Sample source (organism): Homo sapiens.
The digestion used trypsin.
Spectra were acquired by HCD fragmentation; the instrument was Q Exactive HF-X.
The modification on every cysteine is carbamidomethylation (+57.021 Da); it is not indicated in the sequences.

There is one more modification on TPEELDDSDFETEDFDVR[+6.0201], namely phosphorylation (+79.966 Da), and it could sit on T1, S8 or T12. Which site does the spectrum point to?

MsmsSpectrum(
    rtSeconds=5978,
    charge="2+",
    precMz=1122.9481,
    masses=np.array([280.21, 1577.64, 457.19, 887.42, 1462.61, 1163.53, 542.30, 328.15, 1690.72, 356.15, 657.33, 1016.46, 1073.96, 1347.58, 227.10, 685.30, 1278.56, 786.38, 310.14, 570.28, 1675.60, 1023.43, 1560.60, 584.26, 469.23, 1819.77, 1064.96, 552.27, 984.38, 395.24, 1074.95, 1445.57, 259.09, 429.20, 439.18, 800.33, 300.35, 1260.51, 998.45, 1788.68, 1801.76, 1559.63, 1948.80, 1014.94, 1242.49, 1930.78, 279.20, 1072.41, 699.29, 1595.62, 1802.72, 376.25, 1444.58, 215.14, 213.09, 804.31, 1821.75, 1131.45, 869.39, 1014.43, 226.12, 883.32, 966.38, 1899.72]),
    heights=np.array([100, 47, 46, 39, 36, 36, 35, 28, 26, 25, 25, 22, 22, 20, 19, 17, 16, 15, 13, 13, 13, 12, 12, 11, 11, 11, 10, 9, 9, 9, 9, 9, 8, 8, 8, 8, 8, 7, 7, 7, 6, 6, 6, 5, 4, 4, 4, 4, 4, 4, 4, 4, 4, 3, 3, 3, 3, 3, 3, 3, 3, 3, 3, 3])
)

The assignment to S8 agrees with y7 at 887.42, y8 at 1016.46 and y9 at 1163.53, while the assignment to T12 does not. ion(s): b3 at 328.15, b4 at 457.19 and b6 at 685.30 | fits: S8 | does not fit: T1. Assigned site S8: TPEELDDS[+79.9663]DFETEDFDVR[+6.0201].

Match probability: 0.99
Identified fragments: int PE at 227.10 | int EE at 259.09 | y2 at 280.21 | b3-H2O at 310.14 | b3 at 328.15 | int PEE at 356.15 | y3 at 395.24 | a4 at 429.20 | b4-H2O at 439.18 | b4 at 457.19 | int PEEL at 469.23 | y4 at 542.30 | b5-H2O at 552.27 | b5 at 570.28 | int PEELD at 584.26 | y5 at 657.33 | b6 at 685.30 | int PEELDD at 699.29 | y6 at 786.38 | b7 at 800.33 | y7 at 887.42 | b9-H3PO4 at 984.38 | y8-H2O at 998.45 | y8 at 1016.46 | y17-H3PO4²⁺ at 1023.43 | y17²⁺ at 1072.41 | p-H3PO4²⁺ at 1073.96 | b10-H3PO4 at 1131.45 | y9 at 1163.53 | y10 at 1278.56 | y11-H3PO4 at 1347.58 | y11 at 1445.57 | y12-H3PO4 at 1462.61 | y12 at 1560.60 | y13-H3PO4 at 1577.64 | y13 at 1675.60 | y14-H3PO4 at 1690.72 | y14 at 1788.68 | y15-H3PO4 at 1819.77 | y15-H2O at 1899.72 | y16-H3PO4 at 1948.80